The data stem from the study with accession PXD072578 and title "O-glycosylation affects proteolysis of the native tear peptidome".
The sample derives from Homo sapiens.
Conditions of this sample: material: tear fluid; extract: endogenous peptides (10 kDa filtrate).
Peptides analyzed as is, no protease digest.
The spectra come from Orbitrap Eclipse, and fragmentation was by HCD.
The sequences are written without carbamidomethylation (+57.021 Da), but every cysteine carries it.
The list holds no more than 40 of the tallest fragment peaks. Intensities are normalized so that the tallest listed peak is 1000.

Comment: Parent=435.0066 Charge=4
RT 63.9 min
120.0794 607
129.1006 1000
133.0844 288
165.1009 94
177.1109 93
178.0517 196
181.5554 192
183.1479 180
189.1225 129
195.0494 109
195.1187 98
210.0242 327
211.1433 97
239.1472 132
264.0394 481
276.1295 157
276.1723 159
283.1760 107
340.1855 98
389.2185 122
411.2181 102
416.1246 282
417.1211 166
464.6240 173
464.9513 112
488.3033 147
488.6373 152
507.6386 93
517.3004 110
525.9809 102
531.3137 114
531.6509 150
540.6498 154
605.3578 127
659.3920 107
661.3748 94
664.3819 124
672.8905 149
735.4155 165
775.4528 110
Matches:
1. FKFQLAKFKAPLEAV (very likely, 90%)
Mods: none | Bonds covered: 6 of 14 | From protein: Secretoglobin family 1D member 1 (SCGB1D1, O95968) | Protein's organism: Homo sapiens | Measured neutral mass: 1735.997 Da | Residues the ladder does not order: F1-K2, F3-L5, K7-A10, P11-E13
Peaks accounted for:
Imm-F: 120.0794
y2: 189.1225
b2: 276.1723
b14+++: 540.6498
b10++: 605.3578
b5: 664.3819
b6: 735.4155